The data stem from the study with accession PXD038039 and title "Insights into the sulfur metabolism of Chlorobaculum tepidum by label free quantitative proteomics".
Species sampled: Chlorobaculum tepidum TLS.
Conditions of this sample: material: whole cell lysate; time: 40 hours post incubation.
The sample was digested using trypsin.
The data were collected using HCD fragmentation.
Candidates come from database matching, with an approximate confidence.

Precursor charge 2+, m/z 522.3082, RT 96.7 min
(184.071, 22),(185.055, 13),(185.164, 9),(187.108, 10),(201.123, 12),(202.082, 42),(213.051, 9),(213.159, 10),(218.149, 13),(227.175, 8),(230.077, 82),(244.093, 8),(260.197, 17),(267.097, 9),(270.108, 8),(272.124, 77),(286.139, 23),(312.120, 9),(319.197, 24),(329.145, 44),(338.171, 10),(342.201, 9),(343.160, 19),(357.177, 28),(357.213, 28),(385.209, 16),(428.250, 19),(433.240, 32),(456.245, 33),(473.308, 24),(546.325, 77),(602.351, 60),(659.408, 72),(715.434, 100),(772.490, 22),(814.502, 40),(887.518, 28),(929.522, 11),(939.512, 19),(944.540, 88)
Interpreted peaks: y2-NH3 at 201.123; y2 at 218.149; b3 at 272.124; internal GDL at 286.139; y3 at 319.197; internal DLL at 342.201; a4 at 357.213; b4 at 385.209; y4 at 433.240; y5 at 546.325; y6 at 659.408; y7 at 772.490; y8 at 887.518; y9 at 944.540
Candidates:
1. VGDLLLNTAK (confidence 99%)
Formula: C46H82N12O15; Theoretical neutral mass: 1042.6023 Da; Explained intensity: 44%; Backbone bonds with an ion: 8 of 9; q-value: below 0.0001
Probably co-isolated: NDVIENVIK, 2+, precursor 522.29. Ions: b2 at 230.077; y2 at 260.197; b3 at 329.145; y4 at 473.308; y5 at 602.351; y6 at 715.434; y7 at 814.502